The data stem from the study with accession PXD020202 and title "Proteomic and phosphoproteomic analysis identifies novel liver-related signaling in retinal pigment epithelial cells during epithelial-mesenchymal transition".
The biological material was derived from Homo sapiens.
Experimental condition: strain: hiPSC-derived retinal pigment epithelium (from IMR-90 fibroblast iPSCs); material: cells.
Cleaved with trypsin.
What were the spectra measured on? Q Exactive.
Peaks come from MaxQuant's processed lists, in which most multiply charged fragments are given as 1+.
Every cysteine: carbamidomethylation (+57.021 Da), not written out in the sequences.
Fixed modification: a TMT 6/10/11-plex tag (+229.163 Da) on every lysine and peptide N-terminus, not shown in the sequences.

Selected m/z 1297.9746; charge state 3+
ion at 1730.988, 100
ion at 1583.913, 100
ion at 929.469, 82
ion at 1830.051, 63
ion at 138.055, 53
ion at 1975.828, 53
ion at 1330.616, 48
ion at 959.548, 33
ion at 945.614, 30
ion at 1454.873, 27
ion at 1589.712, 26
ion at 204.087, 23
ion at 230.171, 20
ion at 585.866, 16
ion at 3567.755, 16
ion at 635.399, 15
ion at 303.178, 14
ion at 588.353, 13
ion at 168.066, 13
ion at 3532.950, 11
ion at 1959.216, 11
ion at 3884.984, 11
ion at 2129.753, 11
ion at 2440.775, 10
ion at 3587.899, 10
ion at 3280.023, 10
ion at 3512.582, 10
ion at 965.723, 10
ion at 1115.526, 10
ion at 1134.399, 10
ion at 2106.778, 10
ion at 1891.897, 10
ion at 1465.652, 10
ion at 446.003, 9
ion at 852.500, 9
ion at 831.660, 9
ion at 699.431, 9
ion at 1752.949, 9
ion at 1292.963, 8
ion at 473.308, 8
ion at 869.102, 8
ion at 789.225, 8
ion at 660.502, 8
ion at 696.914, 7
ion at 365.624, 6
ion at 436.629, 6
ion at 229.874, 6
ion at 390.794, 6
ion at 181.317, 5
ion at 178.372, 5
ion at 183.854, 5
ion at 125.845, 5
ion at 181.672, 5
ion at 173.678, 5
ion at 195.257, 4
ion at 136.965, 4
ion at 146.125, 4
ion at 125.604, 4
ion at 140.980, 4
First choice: SATVKPGAVGAGEFVSPCESGDNTGEPSALEEQR [0.90]
Molecular formula: C158[13C]8H265N43[15N]2O60S
Precursor error: +0.6 ppm
Backbone bonds with an ion: 15 of 33
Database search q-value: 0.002
Protein: TP53-binding protein 1 (TP53BP1, Q12888)
Location: 1686-1719
Organism: Homo sapiens
Order not shown by the fragments: S1-V4, P6-A8, G10-A11, P17-E19, S20-D22, N23-T24, G25-E26, P27-E32, Q33-R34
Marked peaks:
ion at 1730.988, 100 <b_14>
ion at 1583.913, 100 <b_13>
ion at 929.469, 82 <y_8>
ion at 1830.051, 63 <b_15>
ion at 138.055, 53 <unassigned>
ion at 1975.828, 53 <y_18>
ion at 1330.616, 48 <y_12>
ion at 959.548, 33 <unassigned>
ion at 945.614, 30 <b_5>
ion at 1454.873, 27 <b_12>
ion at 1589.712, 26 <y_15>
ion at 204.087, 23 <unassigned>
ion at 230.171, 20 <whole tag>
ion at 585.866, 16 <b_8++>
ion at 3567.755, 16 <unassigned>
ion at 635.399, 15 <b_9++>
ion at 303.178, 14 <y_2>
ion at 588.353, 13 <b_4>
ion at 168.066, 13 <unassigned>
ion at 3532.950, 11 <unassigned>
ion at 1959.216, 11 <unassigned>
ion at 3884.984, 11 <unassigned>
ion at 2129.753, 11 <unassigned>
ion at 2440.775, 10 <unassigned>
ion at 3587.899, 10 <unassigned>
ion at 3280.023, 10 <unassigned>
ion at 3512.582, 10 <unassigned>
ion at 965.723, 10 <unassigned>
ion at 1115.526, 10 <y_10>
ion at 1134.399, 10 <unassigned>
ion at 2106.778, 10 <unassigned>
ion at 1891.897, 10 <unassigned>
ion at 1465.652, 10 <y_29-NH3++>
ion at 446.003, 9 <unassigned>
ion at 852.500, 9 <unassigned>
ion at 831.660, 9 <unassigned>
ion at 699.431, 9 <b_11++>
ion at 1752.949, 9 <unassigned>
ion at 1292.963, 8 <unassigned>
ion at 473.308, 8 <b_5++>
ion at 869.102, 8 <unassigned>
ion at 789.225, 8 <unassigned>
ion at 660.502, 8 <unassigned>
ion at 696.914, 7 <unassigned>
ion at 365.624, 6 <unassigned>
ion at 436.629, 6 <unassigned>
ion at 229.874, 6 <unassigned>
ion at 390.794, 6 <unassigned>
ion at 181.317, 5 <unassigned>
ion at 178.372, 5 <unassigned>
ion at 183.854, 5 <unassigned>
ion at 125.845, 5 <unassigned>
ion at 181.672, 5 <unassigned>
ion at 173.678, 5 <unassigned>
ion at 195.257, 4 <unassigned>
ion at 136.965, 4 <unassigned>
ion at 146.125, 4 <unassigned>
ion at 125.604, 4 <unassigned>
ion at 140.980, 4 <unassigned>